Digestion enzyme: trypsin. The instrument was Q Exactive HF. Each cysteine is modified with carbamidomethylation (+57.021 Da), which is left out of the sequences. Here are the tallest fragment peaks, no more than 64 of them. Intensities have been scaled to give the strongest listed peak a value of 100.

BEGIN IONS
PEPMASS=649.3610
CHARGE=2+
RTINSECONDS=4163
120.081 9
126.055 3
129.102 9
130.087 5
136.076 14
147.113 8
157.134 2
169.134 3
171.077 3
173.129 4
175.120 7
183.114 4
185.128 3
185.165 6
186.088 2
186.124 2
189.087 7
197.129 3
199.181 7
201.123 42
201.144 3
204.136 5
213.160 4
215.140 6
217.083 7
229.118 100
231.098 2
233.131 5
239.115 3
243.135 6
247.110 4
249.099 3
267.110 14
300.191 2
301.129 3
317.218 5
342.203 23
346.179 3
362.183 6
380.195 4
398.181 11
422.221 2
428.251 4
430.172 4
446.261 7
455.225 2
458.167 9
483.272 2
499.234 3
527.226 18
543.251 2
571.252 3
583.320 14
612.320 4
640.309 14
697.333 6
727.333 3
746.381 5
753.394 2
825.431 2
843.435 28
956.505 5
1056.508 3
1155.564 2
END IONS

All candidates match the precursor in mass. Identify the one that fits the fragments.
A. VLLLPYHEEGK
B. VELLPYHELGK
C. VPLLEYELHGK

B fits best.

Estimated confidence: very strong, 99%
Ion assignments: 129.10 -> y1-H2O | 130.09 -> y1-NH3 | 136.08 -> imm. Y | 147.11 -> y1 | 186.12 -> y2-H2O | 201.12 -> a2 | 204.14 -> y2 | 215.14 -> int EL-CO | 229.12 -> b2 | 239.12 -> int HE-CO | 243.14 -> int EL | 249.10 -> int HE-H2O | 267.11 -> int HE | 300.19 -> y3-NH3 | 301.13 -> int YH | 317.22 -> y3 | 342.20 -> b3 | 362.18 -> int HEL-H2O | 380.20 -> int HEL | 398.18 -> int PYH | 422.22 -> y7^2+ | 428.25 -> y4-H2O | 430.17 -> int YHE | 446.26 -> y4 | 527.23 -> int PYHE | 583.32 -> y5 | 640.31 -> int PYHEL | 697.33 -> int PYHELG | 746.38 -> y6 | 825.43 -> y7-H2O | 843.44 -> y7